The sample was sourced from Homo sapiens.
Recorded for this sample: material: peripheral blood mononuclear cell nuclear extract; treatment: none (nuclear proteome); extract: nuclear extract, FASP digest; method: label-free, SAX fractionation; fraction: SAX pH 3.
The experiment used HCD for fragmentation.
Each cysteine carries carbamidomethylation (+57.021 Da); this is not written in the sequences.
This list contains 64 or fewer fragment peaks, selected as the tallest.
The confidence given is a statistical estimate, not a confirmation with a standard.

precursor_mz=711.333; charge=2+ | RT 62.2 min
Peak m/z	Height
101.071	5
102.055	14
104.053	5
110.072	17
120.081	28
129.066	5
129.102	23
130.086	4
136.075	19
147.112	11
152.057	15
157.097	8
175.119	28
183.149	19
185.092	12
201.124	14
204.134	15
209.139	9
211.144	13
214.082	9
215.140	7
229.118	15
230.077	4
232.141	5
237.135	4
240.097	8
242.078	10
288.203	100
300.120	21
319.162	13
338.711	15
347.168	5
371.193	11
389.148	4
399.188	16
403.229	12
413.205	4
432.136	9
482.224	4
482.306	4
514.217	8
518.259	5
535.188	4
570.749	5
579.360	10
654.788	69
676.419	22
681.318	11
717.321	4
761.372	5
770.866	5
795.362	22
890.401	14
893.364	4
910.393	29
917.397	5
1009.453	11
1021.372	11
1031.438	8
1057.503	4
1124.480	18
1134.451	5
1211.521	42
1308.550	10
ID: IPSDVDNYDDIR
Confidence in the match: very strong
Mods: none | Elemental formula: C60H92N16O24 | Cleavages seen: 11 of 11 | Protein match: Echinoderm microtubule-associated protein-like 4 (EML4, Q9HC35) | Residues: 240-251 | Neutral mass: 1420.651 Da
Peak assignments: {"y1": 175.119, "y2": 288.203, "y3": 403.229, "y4": 518.259, "y5": 681.318, "y6": 795.362, "y7": 910.393, "y8": 1009.453, "y9": 1124.480, "y10": 1211.521, "y11": 1308.550, "y11^2": 654.788, "b2": 211.144, "b4": 413.205, "b10": 1134.451, "y7-17": 893.364, "a2": 183.149, "int PS-28": 157.097, "int PS": 185.092, "int DI-28": 201.124, "int DI": 229.118, "int DN": 230.077, "int PSD": 300.120, "int PSDV": 399.188, "int PSDVD": 514.217, "Imm-Y": 136.075}